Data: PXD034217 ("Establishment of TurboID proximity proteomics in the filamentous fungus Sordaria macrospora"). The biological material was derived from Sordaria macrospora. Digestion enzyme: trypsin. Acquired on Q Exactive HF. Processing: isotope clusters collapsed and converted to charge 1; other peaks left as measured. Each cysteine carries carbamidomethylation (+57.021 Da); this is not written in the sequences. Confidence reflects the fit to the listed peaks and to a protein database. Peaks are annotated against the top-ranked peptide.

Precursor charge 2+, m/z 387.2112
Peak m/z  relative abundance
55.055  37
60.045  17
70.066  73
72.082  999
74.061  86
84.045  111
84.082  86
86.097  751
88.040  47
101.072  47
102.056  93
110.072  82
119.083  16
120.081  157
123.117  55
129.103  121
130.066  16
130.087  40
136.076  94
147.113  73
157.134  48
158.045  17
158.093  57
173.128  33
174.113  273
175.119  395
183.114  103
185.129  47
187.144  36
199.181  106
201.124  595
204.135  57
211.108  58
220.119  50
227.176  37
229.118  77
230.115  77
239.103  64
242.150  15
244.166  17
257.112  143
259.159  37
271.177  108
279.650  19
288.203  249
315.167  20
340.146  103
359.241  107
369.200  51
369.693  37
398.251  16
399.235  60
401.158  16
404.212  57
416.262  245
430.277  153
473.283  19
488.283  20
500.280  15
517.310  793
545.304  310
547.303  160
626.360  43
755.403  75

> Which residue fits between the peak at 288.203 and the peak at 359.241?
Between the peaks lies a gap of 71.038, matching alanine (A), for which the residue mass is 71.037.

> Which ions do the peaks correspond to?
86.10	imm(L/I)
201.12	a2+
175.12	y1+
545.30	y5+
288.20	y2+
430.28	y4+
271.18	y2-NH3+
359.24	y3+
229.12	b2+
211.11	b2-H2O+
158.09	y1-NH3+
88.04	a1+

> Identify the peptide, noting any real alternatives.
DLDAALR - confident, 98%

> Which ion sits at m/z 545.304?
The peak at m/z 545.304 is y5+: the last 5 residues (DAALR), charge 1+.

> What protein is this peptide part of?
cysteine--tRNA ligase (SMACR_03362, A0A8S8ZV43), residues 551 to 557.

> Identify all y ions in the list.
y1, y2, y3, y4 and y5.

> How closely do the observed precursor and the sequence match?
The calculated m/z equals 387.2112; accordingly, the error equals -0.1 ppm.